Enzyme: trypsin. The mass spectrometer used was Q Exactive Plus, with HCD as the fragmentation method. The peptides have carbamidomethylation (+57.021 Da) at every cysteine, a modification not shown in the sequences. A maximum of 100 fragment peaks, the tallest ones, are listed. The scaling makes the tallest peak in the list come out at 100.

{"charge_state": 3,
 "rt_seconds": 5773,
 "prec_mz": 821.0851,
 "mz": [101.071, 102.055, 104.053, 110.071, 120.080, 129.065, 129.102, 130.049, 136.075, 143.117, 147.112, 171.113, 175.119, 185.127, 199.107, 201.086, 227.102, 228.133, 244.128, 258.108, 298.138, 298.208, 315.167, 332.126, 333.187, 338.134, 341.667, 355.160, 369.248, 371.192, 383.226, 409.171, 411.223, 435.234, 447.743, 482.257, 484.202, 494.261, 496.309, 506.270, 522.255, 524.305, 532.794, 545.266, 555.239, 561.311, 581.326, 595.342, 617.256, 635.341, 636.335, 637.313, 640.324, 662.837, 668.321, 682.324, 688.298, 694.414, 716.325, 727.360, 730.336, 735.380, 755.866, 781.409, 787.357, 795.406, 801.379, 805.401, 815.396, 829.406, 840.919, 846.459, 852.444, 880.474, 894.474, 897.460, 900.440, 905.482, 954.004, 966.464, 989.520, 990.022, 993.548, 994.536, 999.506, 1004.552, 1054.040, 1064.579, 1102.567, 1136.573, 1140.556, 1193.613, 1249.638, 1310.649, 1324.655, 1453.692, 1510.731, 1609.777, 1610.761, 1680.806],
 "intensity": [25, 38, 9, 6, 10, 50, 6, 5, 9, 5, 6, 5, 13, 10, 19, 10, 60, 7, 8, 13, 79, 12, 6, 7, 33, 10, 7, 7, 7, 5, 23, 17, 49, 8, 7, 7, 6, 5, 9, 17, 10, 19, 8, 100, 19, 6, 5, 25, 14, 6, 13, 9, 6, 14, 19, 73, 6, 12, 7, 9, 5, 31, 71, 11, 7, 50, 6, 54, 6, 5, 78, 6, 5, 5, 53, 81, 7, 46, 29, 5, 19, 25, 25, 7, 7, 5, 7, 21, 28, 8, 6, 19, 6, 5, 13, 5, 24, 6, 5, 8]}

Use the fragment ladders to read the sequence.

Taking the precursor at m/z 821.0851 with its charge of 3+, we get a neutral mass of 2460.233 Da.

y series | from C-terminus | start H2O + H+ (19.018):
y1 175.119: +156.101 = R
y3 333.187: +158.068 = a gap (could be A + S, or G + T, in either order)
y5 545.266: +212.079 = a gap (could be D + P, in either order)
y6 682.324: +137.058 = H
y7 795.406: +113.082 = L/I
y8 894.474: +99.068 = V
y9 993.548: +99.074 = V
y10 1064.579: +71.031 = A
y11 1193.613: +129.034 = E
y12 1324.655: +131.042 = M
y13 1453.692: +129.037 = E
y14 1510.731: +57.039 = G
Beyond the last y ion, up to the whole peptide (MH+): 950.51 = a gap (residues unknown)

Starting from a proton (1.007), the b series reads from the N-terminus:
b? 129.065: +128.058 = a gap (could be Q, or A + G, in either order)
b? 258.108: +129.043 = E
b? 355.160: +97.052 = P
b? 484.202: +129.042 = E
b? 555.239: +71.037 = A
b? 668.321: +113.082 = L/I
b? 781.409: +113.088 = L/I
b? 852.444: +71.035 = A

Across the two ladders, b 852.444 to the complement of y 1510.731: 99.07 = V

What the steps support is <gap 128.058>EPEALLAVGEMEAVVLH<gap 212.079><gap 158.068>R; they leave the rest open. Read L as L or I.

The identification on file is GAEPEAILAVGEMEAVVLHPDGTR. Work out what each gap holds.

GA accounts for the 128.058 gap (calc. 128.059).
PD accounts for the 212.079 gap (calc. 212.080).
GT accounts for the 158.068 gap (calc. 158.069).
The whole peptide comes to 2460.232 Da, against 2460.233 measured.

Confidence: confident
Assignments:
101.07,a2
102.06,Imm-E
104.05,Imm-M
110.07,Imm-H
129.07,b2
143.12,internal AV-CO
171.11,internal AV
175.12,y1
185.13,internal AI
199.11,internal EP-CO
201.09,internal AE
227.10,internal EP
228.13,internal AVG
258.11,b3
298.14,internal AEP
332.13,internal MEA
333.19,y3
341.67,y6^2+
355.16,b4
369.25,internal AILA
411.22,internal PEAI
447.74,y8^2+
484.20,b5
524.31,internal PEAIL
532.79,y10^2+
545.27,y5
555.24,b6
595.34,internal PEAILA
640.32,a7
662.84,y12^2+
668.32,b7
682.32,y6
727.36,y13^2+
735.38,y21^3+
755.87,y14^2+
781.41,b8
795.41,y7
805.40,y15^2+
815.40,prec-NH3^3+
840.92,y16^2+
852.44,b9
894.47,y8
897.46,y17^2+
954.00,y18^2+
989.52,y19^2+
990.02,y19^2+ iso1
993.55,y9
1054.04,y20^2+
1064.58,y10
1102.57,y21^2+
1193.61,y11
1324.66,y12
1453.69,y13
1510.73,y14
1609.78,y15